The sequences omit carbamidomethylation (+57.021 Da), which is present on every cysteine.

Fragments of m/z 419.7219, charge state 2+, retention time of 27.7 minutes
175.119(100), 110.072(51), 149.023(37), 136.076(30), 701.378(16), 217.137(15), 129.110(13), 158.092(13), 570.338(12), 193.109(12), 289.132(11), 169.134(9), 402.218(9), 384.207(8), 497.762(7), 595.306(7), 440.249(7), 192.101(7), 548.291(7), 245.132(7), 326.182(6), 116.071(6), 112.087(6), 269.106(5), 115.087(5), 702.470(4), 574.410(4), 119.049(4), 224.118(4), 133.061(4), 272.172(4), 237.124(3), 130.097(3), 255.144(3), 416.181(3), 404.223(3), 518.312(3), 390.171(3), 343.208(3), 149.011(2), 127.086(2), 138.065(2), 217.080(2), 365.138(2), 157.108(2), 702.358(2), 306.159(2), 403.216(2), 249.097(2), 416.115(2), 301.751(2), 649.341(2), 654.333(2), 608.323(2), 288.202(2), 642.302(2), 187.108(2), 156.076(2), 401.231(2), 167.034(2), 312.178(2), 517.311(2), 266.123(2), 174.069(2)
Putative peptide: HMNIPAR
Match confidence: 95%
Modifications: none; Share of listed intensity explained: 43%; From protein: 3-hydroxy-3-methylglutaryl-CoA lyase, cytoplasmic (HMGCLL1, Q8TB92); Protein positions: 204-210; Protein's organism: Homo sapiens; Measured neutral mass: 837.429 Da
Peak labels:
175.119(100) <y1>, 110.072(51) <imm. H>, 149.023(37) <unknown>, 136.076(30) <unknown>, 701.378(16) <y6>, 217.137(15) <unknown>, 129.110(13) <unknown>, 158.092(13) <y1-NH3>, 570.338(12) <y5>, 193.109(12) <unknown>, 289.132(11) <unknown>, 169.134(9) <unknown>, 402.218(9) <unknown>, 384.207(8) <unknown>, 497.762(7) <unknown>, 595.306(7) <unknown>, 440.249(7) <unknown>, 192.101(7) <unknown>, 548.291(7) <unknown>, 245.132(7) <unknown>, 326.182(6) <y3-NH3>, 116.071(6) <unknown>, 112.087(6) <imm. R-NH3>, 269.106(5) <b2>, 115.087(5) <unknown>, 702.470(4) <unknown>, 574.410(4) <unknown>, 119.049(4) <unknown>, 224.118(4) <unknown>, 133.061(4) <unknown>, 272.172(4) <unknown>, 237.124(3) <unknown>, 130.097(3) <unknown>, 255.144(3) <unknown>, 416.181(3) <unknown>, 404.223(3) <unknown>, 518.312(3) <unknown>, 390.171(3) <unknown>, 343.208(3) <y3>, 149.011(2) <unknown>, 127.086(2) <unknown>, 138.065(2) <unknown>, 217.080(2) <unknown>, 365.138(2) <b3-H2O>, 157.108(2) <y1-H2O>, 702.358(2) <unknown>, 306.159(2) <unknown>, 403.216(2) <unknown>, 249.097(2) <unknown>, 416.115(2) <unknown>, 301.751(2) <unknown>, 649.341(2) <unknown>, 654.333(2) <unknown>, 608.323(2) <unknown>, 288.202(2) <unknown>, 642.302(2) <unknown>, 187.108(2) <unknown>, 156.076(2) <unknown>, 401.231(2) <unknown>, 167.034(2) <unknown>, 312.178(2) <unknown>, 517.311(2) <unknown>, 266.123(2) <unknown>, 174.069(2) <unknown>

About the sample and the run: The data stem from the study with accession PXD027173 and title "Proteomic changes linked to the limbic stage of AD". Derived from Homo sapiens. Sample details: material: brain tissue, entorhinal cortex; clinical group: Alzheimer's disease (Braak stage III-IV); extract: NAS-d3 chemical acetylation, unenriched peptides (global proteome and acetylome). The digest was prepared with trypsin. Note that the data were acquired on Q Exactive HF with HCD fragmentation.